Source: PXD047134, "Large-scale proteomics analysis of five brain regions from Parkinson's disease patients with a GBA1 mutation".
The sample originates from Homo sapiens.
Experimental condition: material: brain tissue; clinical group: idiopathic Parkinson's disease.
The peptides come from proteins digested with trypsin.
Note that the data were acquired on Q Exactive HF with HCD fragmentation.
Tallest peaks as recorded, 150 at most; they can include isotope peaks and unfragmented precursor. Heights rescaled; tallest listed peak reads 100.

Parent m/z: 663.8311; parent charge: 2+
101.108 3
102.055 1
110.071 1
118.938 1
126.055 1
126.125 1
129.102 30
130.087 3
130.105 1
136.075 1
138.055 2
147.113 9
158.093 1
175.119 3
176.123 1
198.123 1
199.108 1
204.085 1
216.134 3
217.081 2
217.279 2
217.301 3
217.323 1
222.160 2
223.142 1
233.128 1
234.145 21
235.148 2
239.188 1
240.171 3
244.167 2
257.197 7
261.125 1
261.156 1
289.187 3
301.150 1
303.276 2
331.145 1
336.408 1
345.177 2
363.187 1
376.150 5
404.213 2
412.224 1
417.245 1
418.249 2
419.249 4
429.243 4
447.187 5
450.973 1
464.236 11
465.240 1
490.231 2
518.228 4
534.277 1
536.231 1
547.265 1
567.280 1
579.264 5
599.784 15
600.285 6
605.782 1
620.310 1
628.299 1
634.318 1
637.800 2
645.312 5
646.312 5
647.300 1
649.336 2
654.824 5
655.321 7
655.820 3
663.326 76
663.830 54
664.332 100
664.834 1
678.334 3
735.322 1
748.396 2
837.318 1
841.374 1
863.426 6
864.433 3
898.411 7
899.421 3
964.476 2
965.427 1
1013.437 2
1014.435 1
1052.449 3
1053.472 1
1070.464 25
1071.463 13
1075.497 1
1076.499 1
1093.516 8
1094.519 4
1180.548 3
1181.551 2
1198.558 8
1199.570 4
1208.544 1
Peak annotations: a1 101.108, imm E 102.055, y1-H2O 129.102, y1-NH3 130.087, y1-H2O+i 130.105, imm Y 136.075, y1 147.113, y2-H2O 216.134, DT internal 217.081, y2 234.145, y2+i 235.148, b2-H2O 239.188, b2-NH3 240.171, b2 257.197, KGD internal 301.150, y3-H2O 345.177, y3 363.187, b4 429.243, y4 464.236, y4+i 465.240, b10^2 547.265, y5 579.264, y11^2 599.784, y11^2+i 600.285, b6 649.336, prec-H2O^2 654.824, prec-NH3^2 655.321, prec-NH3^2+i 655.820, prec^2 663.830, y6 678.334, b7 748.396, b8 863.426, b8+i 864.433, y8 898.411, y8+i 899.421, b9 964.476, y9 1013.437, y9+i 1014.435, y10-H2O 1052.449, y10 1070.464, y10+i 1071.463, b10-H2O 1075.497, b10-H2O+i 1076.499, b10 1093.516, b10+i 1094.519, b11 1180.548, b11+i 1181.551, y11 1198.558, y11+i 1199.570
Candidate peptides:
* KKGDGYVDTESK	0.99
Mods: none
Chemical formula: C56H91N15O22
Explained intensity: 54%
Bonds covered: 10 of 11
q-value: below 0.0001
Species: Homo sapiens
Order taken from the database: G5-Y6